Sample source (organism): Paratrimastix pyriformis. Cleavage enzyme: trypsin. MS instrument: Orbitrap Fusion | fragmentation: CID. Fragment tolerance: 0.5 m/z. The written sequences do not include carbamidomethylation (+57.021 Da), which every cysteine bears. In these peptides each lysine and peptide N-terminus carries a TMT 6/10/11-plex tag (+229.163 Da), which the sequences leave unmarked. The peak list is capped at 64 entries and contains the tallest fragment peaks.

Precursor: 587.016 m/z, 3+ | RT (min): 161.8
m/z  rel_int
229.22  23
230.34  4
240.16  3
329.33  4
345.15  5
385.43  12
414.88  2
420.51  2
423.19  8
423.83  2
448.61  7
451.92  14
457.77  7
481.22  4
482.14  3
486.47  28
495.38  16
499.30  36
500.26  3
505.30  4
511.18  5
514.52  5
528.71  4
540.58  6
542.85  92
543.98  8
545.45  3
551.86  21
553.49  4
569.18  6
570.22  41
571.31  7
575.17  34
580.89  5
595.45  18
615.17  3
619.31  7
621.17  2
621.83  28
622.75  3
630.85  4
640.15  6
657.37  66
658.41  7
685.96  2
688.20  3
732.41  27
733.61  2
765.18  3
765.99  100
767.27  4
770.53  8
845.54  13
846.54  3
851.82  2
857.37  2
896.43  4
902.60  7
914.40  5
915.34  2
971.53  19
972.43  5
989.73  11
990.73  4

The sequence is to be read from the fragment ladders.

The precursor m/z of 587.016 at charge 3+ translates to a neutral mass of 1758.026 Da.

y ladder (C-terminus first), start = water + proton (19.018):
y2 229.22: +210.20 = a gap consistent with L/I + P
y3 385.43: +156.21 = R
y4 499.30: +113.87 = N
y5 570.22: +70.92 = A
y6 657.37: +87.15 = S
y7 770.53: +113.16 = L/I
y8 857.37: +86.84 = S
y9 914.40: +57.03 = G
Subtract the last y ion from the whole peptide (MH+): 844.63 = a gap, left open

For the b series, read from the N-terminus and start from a proton (1.007):
b ion 619.31: +618.30 = a gap, left open
b ion 732.41: +113.10 = L/I
b ion 845.54: +113.13 = L/I
b ion 902.60: +57.06 = G
b ion 989.73: +87.13 = S

Combined: <gap 618.30>LLGSLSANR<gap 210.20>. These steps give only the mass of each gap. Mass does not tell L from I, so L stands for either.

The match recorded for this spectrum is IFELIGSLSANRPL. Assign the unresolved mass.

618.30 = (+229.16)-IFE (calculated 618.358)
210.20 = PL (calculated 210.137)
Total: 1758.024 Da calculated, 1758.026 Da from the precursor.

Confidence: almost certain
Ion assignments:
229.22: y2
385.43: y3
451.92: b6²⁺
457.77: y9²⁺
486.47: b7-H2O²⁺
495.38: b7²⁺
499.30: y4
500.26: y4 isotope
514.52: y10²⁺
542.85: b8-H2O²⁺
551.86: b8²⁺
570.22: y5
571.31: y5 isotope
595.45: b9²⁺
619.31: b3
621.83: b10-H2O²⁺
657.37: y6
658.41: y6 isotope
732.41: b4
765.99: b12²⁺
770.53: y7
845.54: b5
846.54: b5 isotope
857.37: y8
902.60: b6
914.40: y9
915.34: y9 isotope
971.53: b7-H2O
972.43: b7-H2O isotope
989.73: b7
990.73: b7 isotope